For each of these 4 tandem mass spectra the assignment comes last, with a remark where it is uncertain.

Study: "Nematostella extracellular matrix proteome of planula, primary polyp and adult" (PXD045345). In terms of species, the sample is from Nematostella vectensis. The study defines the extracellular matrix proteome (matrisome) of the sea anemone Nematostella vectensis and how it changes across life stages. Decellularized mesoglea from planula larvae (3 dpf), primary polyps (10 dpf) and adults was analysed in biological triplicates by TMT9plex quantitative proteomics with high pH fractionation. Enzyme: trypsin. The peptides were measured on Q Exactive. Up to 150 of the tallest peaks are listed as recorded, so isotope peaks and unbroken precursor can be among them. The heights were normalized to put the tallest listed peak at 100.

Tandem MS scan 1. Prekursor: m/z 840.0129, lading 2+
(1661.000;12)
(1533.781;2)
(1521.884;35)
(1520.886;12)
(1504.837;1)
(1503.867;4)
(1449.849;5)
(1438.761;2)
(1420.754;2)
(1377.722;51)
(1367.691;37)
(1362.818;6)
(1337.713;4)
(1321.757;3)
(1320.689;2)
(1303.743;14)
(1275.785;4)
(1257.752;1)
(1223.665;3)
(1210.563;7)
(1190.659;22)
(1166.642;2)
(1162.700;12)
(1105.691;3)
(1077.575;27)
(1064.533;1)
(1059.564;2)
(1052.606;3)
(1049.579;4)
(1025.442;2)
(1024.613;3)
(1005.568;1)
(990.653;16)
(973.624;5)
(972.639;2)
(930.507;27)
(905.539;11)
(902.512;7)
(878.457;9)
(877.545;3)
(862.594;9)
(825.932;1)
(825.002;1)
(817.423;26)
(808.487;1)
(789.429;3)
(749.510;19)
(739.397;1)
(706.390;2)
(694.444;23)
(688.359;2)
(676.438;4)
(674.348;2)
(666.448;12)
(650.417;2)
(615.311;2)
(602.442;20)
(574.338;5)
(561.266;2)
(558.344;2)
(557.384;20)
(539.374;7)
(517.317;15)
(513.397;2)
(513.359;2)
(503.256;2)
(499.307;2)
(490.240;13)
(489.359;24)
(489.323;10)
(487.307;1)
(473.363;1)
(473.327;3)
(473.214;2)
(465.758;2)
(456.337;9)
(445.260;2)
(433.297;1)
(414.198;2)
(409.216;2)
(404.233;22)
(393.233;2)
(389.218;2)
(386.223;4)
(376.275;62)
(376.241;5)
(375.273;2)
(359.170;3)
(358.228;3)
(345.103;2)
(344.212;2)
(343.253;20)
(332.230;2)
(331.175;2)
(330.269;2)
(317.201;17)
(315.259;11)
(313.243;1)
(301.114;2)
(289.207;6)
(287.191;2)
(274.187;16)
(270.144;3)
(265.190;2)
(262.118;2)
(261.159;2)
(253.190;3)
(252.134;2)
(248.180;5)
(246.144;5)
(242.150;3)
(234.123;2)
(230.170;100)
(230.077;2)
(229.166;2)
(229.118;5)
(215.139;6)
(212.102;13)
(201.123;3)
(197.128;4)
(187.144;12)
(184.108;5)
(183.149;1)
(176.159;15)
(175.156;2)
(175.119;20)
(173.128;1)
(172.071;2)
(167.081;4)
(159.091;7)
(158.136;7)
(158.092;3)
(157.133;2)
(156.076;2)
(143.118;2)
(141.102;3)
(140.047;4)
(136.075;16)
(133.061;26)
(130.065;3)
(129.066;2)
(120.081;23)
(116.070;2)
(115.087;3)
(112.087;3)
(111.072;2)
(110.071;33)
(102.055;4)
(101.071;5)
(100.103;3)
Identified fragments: nothing assigned
Peptide: no reliable match

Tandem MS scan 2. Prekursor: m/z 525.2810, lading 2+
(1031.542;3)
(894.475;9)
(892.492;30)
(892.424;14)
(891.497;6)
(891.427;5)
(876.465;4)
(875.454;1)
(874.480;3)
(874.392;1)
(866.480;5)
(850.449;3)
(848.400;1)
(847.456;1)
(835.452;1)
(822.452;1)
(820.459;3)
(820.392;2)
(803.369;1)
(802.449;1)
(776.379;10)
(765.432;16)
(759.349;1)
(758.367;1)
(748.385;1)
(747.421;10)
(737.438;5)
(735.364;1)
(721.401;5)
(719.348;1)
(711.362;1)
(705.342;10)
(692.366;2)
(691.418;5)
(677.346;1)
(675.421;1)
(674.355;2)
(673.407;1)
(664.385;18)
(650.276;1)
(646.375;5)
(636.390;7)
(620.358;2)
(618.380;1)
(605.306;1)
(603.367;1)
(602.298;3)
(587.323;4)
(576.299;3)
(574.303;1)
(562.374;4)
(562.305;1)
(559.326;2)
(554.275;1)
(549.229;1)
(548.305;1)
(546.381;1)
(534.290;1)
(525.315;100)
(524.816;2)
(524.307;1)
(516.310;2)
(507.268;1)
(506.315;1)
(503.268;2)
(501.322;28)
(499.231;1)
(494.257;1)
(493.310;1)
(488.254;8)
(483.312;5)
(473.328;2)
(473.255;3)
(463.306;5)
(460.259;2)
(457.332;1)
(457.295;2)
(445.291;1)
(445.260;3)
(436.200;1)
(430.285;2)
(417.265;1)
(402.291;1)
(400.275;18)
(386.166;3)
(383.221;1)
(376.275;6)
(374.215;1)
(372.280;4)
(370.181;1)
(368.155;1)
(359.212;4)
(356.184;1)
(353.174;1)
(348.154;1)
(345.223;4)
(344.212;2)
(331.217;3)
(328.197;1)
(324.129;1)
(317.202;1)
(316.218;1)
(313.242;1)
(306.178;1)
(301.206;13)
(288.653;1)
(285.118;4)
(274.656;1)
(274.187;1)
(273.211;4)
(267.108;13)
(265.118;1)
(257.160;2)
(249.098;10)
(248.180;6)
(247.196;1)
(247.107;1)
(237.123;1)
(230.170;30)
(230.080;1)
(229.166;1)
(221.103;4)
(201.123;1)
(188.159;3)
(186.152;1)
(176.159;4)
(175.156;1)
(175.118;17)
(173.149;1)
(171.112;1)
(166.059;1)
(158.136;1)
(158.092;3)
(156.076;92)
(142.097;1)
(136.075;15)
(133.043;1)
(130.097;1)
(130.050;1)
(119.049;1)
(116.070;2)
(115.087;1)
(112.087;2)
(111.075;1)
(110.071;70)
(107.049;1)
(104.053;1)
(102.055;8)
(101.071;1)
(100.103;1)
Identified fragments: 175.118 [y1] | 274.187 [y2] | 345.223 [y3] | 605.306 [y5] | 344.212 [b1] | 445.260 [b2] | 576.299 [b3] | 705.342 [b4] | 776.379 [b5] | 875.454 [b6] | 158.092 [y1-NH3] | 257.160 [y2-NH3] | 328.197 [y3-NH3] | 758.367 [b5-H2O] | 759.349 [b5-NH3] | 316.218 [a1] | 417.265 [a2] | 548.305 [a3] | 677.346 [a4] | 748.385 [a5] | 847.456 [a6] | 102.055 [immonium E] | 104.053 [immonium M] | 112.087 [immonium R-NH3] | 230.170 [intact tag]
Peptide: [+229.1629]-NTMEAVR [0.75] or none of these [0.25]

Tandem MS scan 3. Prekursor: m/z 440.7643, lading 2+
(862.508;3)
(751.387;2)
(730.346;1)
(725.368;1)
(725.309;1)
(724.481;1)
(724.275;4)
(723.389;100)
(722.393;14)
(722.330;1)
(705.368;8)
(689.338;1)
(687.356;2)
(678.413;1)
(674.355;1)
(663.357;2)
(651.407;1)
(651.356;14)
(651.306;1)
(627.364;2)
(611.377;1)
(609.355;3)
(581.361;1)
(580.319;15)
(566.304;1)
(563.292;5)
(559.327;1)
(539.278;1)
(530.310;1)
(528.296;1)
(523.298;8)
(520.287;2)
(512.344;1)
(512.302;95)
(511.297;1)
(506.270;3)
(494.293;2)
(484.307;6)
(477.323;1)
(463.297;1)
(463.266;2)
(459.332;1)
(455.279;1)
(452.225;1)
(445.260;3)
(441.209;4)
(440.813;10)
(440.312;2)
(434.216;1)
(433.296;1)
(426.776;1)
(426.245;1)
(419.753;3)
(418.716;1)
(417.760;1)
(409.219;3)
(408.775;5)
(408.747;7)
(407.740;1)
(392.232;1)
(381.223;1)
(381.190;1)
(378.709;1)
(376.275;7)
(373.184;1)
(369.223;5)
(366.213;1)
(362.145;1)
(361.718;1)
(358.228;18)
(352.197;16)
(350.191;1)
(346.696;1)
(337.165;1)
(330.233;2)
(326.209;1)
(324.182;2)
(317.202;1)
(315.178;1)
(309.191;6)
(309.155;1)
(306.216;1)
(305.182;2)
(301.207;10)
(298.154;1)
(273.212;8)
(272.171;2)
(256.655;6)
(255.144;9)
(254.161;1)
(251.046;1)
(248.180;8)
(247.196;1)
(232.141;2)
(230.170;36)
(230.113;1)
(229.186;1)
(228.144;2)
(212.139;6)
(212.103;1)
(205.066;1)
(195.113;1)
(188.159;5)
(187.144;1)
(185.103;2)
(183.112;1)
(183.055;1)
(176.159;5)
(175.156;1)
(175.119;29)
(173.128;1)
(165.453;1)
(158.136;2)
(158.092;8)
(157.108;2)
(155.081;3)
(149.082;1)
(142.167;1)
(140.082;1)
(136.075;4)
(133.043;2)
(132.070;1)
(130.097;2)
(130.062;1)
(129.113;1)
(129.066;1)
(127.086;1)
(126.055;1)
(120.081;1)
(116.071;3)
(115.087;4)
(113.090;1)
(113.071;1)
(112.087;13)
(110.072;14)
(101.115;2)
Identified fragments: 175.119 [y1] | 272.171 [y2] | 369.223 [y3] | 426.245 [y4] | 523.298 [y5] | 580.319 [y6] | 301.207 [b1] | 358.228 [b2] | 455.279 [b3] | 512.302 [b4] | 609.355 [b5] | 157.108 [y1-H2O] | 158.092 [y1-NH3] | 254.161 [y2-H2O] | 255.144 [y2-NH3] | 352.197 [y3-NH3] | 409.219 [y4-NH3] | 506.270 [y5-NH3] | 563.292 [y6-NH3] | 494.293 [b4-H2O] | 273.212 [a1] | 330.233 [a2] | 484.307 [a4] | 581.361 [a5] | 127.086 [int GP-CO] | 155.081 [int GP] | 195.113 [int PP] | 212.103 [int GPG] | 309.155 [int GPGP] | 112.087 [immonium R-NH3] | 129.113 [immonium R] | 230.170 [intact tag] | 113.090 [immonium R-NH3 13C]
Peptide: [+229.1629]-AGPGPPR [0.35] or [+229.1629]-AGPPGPR [0.20] or none of these [0.45]
The peaks leave doubt about the order of one residue pair.

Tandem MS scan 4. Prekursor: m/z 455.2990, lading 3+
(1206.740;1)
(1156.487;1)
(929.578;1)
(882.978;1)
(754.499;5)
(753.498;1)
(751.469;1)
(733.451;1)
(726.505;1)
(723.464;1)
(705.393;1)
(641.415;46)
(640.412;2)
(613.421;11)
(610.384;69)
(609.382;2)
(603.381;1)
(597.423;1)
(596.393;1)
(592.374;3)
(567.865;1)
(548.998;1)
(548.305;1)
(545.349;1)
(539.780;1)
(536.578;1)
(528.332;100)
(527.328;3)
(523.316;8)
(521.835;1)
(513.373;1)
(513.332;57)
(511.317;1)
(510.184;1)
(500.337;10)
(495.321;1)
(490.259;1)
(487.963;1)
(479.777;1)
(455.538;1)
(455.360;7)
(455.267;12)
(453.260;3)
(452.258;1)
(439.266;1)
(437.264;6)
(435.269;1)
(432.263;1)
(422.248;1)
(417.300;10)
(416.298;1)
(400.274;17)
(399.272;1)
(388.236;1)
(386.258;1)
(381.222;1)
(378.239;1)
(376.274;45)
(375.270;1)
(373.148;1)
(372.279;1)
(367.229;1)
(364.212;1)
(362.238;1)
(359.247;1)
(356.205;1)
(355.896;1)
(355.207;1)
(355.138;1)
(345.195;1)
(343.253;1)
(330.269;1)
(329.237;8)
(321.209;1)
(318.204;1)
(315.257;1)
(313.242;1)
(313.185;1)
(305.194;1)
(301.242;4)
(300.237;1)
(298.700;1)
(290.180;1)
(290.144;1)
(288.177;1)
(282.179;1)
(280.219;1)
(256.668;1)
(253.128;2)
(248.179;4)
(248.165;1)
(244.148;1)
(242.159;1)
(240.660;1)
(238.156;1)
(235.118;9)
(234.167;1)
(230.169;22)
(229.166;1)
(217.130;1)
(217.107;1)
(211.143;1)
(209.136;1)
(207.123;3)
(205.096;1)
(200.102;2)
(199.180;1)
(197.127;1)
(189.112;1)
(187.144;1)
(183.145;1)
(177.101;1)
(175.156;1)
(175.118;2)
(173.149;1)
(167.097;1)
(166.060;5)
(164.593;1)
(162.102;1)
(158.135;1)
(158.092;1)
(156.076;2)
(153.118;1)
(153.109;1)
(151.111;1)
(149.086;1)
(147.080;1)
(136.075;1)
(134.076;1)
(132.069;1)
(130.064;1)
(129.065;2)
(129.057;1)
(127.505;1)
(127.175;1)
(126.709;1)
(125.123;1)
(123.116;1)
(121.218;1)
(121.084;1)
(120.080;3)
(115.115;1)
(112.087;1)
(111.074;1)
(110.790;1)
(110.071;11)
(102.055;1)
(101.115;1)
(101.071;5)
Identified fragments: 376.274 [y1] | 513.332 [y2] | 610.384 [y3] | 723.464 [y4] | 362.238 [y4++] | 329.237 [b1] | 400.274 [b2] | 528.332 [b3] | 641.415 [b4] | 754.499 [b5] | 359.247 [y1-NH3] | 495.321 [y2-H2O] | 592.374 [y3-H2O] | 301.242 [a1] | 372.279 [a2] | 500.337 [a3] | 613.421 [a4] | 726.505 [a5] | 200.102 [int AQ] | 207.123 [int PH-CO] | 211.143 [int IP] | 235.118 [int PH] | 313.185 [int AQI] | 101.071 [immonium Q] | 110.071 [immonium H] | 230.169 [intact tag] | 111.074 [immonium H 13C]
Peptide: [+229.1629]-VAQIIPHK[+229.1629] [0.99]
From protein: Peptidase S1 domain-containing protein (NEMVEDRAFT_v1g85362, A7RKX5)
Protein's organism: Nematostella vectensis